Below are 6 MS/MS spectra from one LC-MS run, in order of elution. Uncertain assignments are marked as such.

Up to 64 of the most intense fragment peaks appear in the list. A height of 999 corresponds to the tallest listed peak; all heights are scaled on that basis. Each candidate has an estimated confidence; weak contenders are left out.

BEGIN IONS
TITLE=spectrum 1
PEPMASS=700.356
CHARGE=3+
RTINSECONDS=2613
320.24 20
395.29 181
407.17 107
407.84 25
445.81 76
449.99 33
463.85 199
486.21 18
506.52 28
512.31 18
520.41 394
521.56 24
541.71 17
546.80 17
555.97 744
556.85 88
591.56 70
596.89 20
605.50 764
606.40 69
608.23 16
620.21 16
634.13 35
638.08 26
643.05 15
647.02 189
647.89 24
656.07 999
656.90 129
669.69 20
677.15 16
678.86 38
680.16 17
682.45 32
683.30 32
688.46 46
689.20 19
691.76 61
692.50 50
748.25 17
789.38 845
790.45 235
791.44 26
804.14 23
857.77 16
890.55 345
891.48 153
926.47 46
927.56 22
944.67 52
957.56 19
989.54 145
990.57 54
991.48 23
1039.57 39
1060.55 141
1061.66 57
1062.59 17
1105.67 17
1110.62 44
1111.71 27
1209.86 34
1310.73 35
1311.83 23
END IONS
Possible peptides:
* YRPH(cam)SDIIAVTPSEETAR (prob. 0.40)
* (cam)-YRPHSDIIAVTPSEETAR (prob. 0.15)
* YRPHSD(cam)IIAVTPSEETAR (prob. 0.10)
The fragments leave the site open.
Peaks accounted for (top candidate):
* 789.38 = y7
* 395.29 = y7 2+
* 445.81 = y8 2+ +T
* 989.54 = y9 +V
* 1060.55 = y10 +A
* 320.24 = b2 +YR
* 407.17 = b6 2+
* 926.47 = b7 +I
* 463.85 = b7 2+
* 1039.57 = b8 +I
* 520.41 = b8 2+
* 1110.62 = b9 +A
* 555.97 = b9 2+
* 1209.86 = b10 +V
* 1310.73 = b11 +T
* 656.07 = b11 2+
* 647.02 = b11-H2O 2+
* 605.50 = y5 or b10 2+
* 890.55 = y8 or y16 2+
* 790.45 = y7 isotope
* 990.57 = y9 isotope
* 1061.66 = y10 isotope
* 1111.71 = b9 isotope
* 1311.83 = b11 isotope

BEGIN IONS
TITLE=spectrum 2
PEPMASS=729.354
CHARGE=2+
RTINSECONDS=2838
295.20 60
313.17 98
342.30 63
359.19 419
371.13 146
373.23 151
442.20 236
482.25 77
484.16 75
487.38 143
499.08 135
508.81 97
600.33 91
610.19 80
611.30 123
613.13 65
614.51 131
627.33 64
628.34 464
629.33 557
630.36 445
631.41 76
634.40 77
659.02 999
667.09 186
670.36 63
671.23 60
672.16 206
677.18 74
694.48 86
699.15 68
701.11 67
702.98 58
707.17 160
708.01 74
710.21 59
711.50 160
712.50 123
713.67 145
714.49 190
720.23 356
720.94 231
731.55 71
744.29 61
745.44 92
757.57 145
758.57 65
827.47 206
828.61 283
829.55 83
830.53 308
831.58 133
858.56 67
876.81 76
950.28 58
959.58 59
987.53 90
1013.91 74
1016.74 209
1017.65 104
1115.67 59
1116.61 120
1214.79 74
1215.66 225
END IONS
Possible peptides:
* (+26)-DGNEGEVPFKPSR (prob. 0.85)
Share of listed intensity explained: 46%; Protein match: Aconitate hydratase A (acnA, P63433); Stretches of unproven order: G2-N3, P11-R13
Peaks accounted for:
* 359.19 = y3 +PSR
* 487.38 = y4 +K
* 634.40 = y5 +F
* 731.55 = y6 +P
* 830.53 = y7 +V
* 959.58 = y8 +E
* 1016.74 = y9 +G
* 508.81 = y9 2+
* 659.02 = y12 2+ +GNE
* 313.17 = b3 +(+26)-DGN
* 442.20 = b4 +E
* 499.08 = b5 +G
* 628.34 = b6 +E
* 342.30 = y3-NH3
* 714.49 = y6-NH3
* 295.20 = b3-H2O
* 482.25 = b5-NH3
* 610.19 = b6-H2O
* 611.30 = b6-NH3
* 710.21 = b7-NH3
* 720.23 = precursor-H2O 2+
* 831.58 = y7 isotope
* 1017.65 = y9 isotope

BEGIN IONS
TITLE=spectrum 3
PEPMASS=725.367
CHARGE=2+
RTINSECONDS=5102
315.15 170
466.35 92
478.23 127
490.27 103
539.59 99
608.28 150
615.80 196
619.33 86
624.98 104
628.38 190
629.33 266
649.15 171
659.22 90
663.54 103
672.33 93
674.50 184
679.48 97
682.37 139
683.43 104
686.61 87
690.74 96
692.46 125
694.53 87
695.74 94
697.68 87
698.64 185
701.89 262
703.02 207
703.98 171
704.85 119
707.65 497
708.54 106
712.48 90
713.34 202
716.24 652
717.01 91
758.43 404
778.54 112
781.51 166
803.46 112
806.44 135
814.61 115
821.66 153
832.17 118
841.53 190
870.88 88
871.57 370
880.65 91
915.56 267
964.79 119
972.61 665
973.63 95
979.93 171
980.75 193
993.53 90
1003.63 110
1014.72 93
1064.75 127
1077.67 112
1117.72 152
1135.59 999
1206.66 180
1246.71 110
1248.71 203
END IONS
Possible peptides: not identified

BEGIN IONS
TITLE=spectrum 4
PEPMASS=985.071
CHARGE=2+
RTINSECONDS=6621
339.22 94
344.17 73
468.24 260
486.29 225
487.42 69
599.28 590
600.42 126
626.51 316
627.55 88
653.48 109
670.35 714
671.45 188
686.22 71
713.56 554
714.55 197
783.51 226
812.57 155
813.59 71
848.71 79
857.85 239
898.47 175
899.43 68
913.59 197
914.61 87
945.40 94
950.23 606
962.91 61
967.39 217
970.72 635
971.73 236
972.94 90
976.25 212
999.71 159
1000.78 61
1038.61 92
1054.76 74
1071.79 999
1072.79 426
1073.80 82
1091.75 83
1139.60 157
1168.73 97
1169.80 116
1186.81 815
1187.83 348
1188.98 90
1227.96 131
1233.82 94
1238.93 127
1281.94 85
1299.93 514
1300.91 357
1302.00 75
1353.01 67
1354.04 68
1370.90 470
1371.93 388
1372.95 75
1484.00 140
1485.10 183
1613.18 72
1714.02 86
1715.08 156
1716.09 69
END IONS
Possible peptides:
* (cam)-VVTELALDTGTVSPLLKR (prob. 0.70)
Peaks accounted for:
* 626.51 = y5
* 713.56 = y6 +S
* 812.57 = y7 +V
* 913.59 = y8 +T
* 970.72 = y9 +G
* 1071.79 = y10 +T
* 1186.81 = y11 +D
* 1299.93 = y12 +L
* 1370.90 = y13 +A
* 686.22 = y13 2+
* 1484.00 = y14 +L
* 1613.18 = y15 +E
* 1714.02 = y16 +T
* 857.85 = y16 2+
* 486.29 = b4
* 599.28 = b5 +L
* 670.35 = b6 +A
* 783.51 = b7 +L
* 898.47 = b8 +D
* 999.71 = b9 +T
* 1054.76 = y10-NH3
* 1168.73 = y11-H2O
* 1169.80 = y11-NH3
* 1353.01 = y13-H2O
* 848.71 = y16-H2O 2+
* 339.22 = b3-H2O
* 468.24 = b4-H2O
* 653.48 = b6-NH3
* 1038.61 = b10-H2O
* 1139.60 = b11-H2O
* 976.25 = precursor-H2O 2+
* 487.42 = b4 isotope
* 600.42 = b5 isotope
* 627.55 = y5 isotope
* 671.45 = b6 isotope
* 714.55 = y6 isotope
* 813.59 = y7 isotope
* 899.43 = b8 isotope
* 914.61 = y8 isotope
* 971.73 = y9 isotope
* 1000.78 = b9 isotope
* 1072.79 = y10 isotope
* 1187.83 = y11 isotope
* 1300.91 = y12 isotope
* 1371.93 = y13 isotope

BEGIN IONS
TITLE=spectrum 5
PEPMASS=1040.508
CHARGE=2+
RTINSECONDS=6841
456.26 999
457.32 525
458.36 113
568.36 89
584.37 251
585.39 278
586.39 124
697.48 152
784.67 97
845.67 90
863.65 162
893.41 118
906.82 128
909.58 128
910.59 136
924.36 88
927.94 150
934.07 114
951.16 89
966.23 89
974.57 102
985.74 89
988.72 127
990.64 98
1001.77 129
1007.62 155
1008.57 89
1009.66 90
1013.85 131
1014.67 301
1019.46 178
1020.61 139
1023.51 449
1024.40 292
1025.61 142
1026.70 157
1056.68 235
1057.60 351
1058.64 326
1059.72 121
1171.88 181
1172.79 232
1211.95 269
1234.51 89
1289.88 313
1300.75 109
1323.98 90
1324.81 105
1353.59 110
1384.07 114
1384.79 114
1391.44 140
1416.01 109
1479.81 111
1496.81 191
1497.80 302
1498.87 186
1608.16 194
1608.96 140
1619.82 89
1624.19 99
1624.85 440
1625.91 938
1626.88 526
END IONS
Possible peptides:
* LLEFYDQN(deam)PDFIQPPSR (prob. 0.35)
* LLEFYDQ(deam)NPDFIQPPSR (prob. 0.05)
The fragments leave the site open.
Peaks accounted for (top candidate):
* 456.26 = y4
* 584.37 = y5 +Q
* 697.48 = y6 +I
* 1056.68 = y9 +PDF
* 909.58 = b7
* 1496.81 = b12
* 1624.85 = b13 +Q
* 1479.81 = b12-NH3

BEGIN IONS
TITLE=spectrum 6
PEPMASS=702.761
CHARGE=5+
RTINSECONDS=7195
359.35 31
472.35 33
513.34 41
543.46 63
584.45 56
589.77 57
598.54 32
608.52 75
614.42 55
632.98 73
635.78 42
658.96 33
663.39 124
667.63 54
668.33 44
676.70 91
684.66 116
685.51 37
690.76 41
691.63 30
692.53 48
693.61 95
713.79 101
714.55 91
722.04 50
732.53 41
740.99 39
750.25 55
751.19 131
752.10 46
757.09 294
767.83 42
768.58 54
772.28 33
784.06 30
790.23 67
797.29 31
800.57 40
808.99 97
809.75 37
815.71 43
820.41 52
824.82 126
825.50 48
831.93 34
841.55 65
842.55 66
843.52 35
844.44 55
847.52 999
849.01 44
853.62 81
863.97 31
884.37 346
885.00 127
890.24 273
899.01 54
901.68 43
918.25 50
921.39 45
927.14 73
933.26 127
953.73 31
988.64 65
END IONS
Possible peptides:
* VDKGLAEEQN(deam)GVQLMKPIDNLDNLLDRANER isolated at M+1 (prob. 0.45)
* VDKGLAEEQNGVQLMKPIDNLDNLLDRAN(deam)ER isolated at M+1 (prob. 0.05)
* VDKGLAEEQNGVQLMKPIDNLDN(deam)LLDRANER isolated at M+1 (prob. 0.05)
* VDKGLAEEQNGVQLMKPIDN(deam)LDNLLDRANER isolated at M+1 (prob. 0.05)
Peaks accounted for (top candidate):
* 884.37 = y15 2+
* 757.09 = y19 3+
* 808.99 = y21 3+ +GV
* 847.52 = y22 3+ +N(deam)
* 513.34 = b5
* 842.55 = b8 +AEE
* 843.52 = b8 isotope

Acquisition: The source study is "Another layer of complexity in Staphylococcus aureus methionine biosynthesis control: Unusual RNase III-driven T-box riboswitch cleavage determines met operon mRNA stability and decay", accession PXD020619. The sample originates from Staphylococcus aureus subsp. aureus str. Newman. Conditions of this sample: strain: Newman; material: cells; medium: chemically defined medium without methionine; treatment: methionine addition after methionine deprivation; dose: 10 mM methionine; time: 240 min after methionine addition; method: Orbitrap Elite, label-free. Proteins were digested with trypsin. Which fragmentation method? CID. MS2 resolution: low (0.5 m/z tolerance).